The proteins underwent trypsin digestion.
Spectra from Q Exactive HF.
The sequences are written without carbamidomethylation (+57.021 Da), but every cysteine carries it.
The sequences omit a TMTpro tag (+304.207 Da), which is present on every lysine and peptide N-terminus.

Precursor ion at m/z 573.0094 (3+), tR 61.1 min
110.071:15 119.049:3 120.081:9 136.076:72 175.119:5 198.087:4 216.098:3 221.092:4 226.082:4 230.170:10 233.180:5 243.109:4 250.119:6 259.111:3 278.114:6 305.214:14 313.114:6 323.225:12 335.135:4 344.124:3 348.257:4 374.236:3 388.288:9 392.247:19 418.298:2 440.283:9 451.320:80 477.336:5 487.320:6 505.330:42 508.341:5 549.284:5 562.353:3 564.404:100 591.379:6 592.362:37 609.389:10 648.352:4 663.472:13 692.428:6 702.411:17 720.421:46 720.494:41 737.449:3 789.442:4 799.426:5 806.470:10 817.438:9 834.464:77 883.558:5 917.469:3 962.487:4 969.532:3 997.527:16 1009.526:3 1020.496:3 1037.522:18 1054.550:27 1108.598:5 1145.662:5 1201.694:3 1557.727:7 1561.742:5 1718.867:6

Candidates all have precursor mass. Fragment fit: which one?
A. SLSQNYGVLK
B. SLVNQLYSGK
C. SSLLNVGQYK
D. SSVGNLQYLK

Final answer: A, SLSQNYGVLK.

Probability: 99%
Fragment matches: 451.320 -> y1; 564.404 -> y2; 663.472 -> y3; 720.494 -> y4; 883.558 -> y5; 392.247 -> b1; 505.330 -> b2; 592.362 -> b3; 720.421 -> b4; 834.464 -> b5; 997.527 -> b6; 1054.550 -> b7; 487.320 -> b2-H2O; 702.411 -> b4-H2O; 817.438 -> b5-NH3; 1037.522 -> b7-NH3; 477.336 -> a2; 692.428 -> a4; 806.470 -> a5; 969.532 -> a6; 198.087 -> internal SQ-H2O; 216.098 -> internal SQ; 221.092 -> internal YG; 243.109 -> internal QN; 250.119 -> internal NY-CO; 278.114 -> internal NY; 335.135 -> internal NYG; 136.076 -> imm(Y); 305.214 -> whole tag